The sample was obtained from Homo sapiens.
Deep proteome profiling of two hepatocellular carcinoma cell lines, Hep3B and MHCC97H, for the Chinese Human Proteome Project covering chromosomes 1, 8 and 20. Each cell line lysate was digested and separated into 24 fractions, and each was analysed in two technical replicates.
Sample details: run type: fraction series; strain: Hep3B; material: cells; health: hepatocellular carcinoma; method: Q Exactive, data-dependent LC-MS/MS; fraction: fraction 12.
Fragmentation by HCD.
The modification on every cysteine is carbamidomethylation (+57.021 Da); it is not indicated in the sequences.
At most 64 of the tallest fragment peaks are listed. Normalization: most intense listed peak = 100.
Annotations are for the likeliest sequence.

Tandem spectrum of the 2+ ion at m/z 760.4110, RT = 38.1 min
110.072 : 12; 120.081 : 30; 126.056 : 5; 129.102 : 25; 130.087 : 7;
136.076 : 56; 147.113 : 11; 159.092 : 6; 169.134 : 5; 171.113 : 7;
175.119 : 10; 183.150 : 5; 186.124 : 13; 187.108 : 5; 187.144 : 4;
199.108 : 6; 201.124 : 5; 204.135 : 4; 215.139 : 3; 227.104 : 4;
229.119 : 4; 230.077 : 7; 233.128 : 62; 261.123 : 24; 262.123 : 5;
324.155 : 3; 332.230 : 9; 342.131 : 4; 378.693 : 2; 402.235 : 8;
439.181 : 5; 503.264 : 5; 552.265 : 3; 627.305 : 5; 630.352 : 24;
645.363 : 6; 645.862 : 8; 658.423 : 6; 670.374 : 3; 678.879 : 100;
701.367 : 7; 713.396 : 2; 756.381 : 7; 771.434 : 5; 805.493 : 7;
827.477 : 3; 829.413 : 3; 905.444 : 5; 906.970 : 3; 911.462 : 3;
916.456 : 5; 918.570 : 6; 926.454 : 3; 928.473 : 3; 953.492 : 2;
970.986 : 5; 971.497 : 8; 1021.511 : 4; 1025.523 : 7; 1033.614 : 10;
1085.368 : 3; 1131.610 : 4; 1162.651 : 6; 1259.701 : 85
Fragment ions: y1 +K (147.113); y3 +GK (332.230); y6 +NLV (658.423); y7 +F (805.493); y8 +I (918.570); y9 +D (1033.614); y10 +E (1162.651); y11 +P (1259.701); y11(2+) (630.352); y12(2+) +P (678.879); b2 +YP (261.123); y1-H2O (129.102); y1-NH3 (130.087); y12-NH3(2+) (670.374); a2 (233.128); GK internal (186.124); PE-CO internal (199.108); DI-CO internal (201.124); PE internal (227.104); DI internal (229.119); PPE internal (324.155); PED internal (342.131); PPED internal (439.181); PPEDI internal (552.265); immonium F (120.081); immonium Y (136.076)
Shortlist:
1) YPPEDIFNLVGKK - 95%
Modifications: none | Precursor mass error: -0.5 ppm | Intensity explained: 73% | Bond coverage: 9 of 12 | From protein: N-acetylneuraminate-9-phosphate synthase (NANS, Q9NR45) | Location: 322-334 | Taxon: Homo sapiens | Measured neutral mass: 1518.807 Da | Residues the ladder does not order: N8-V10, G11-K12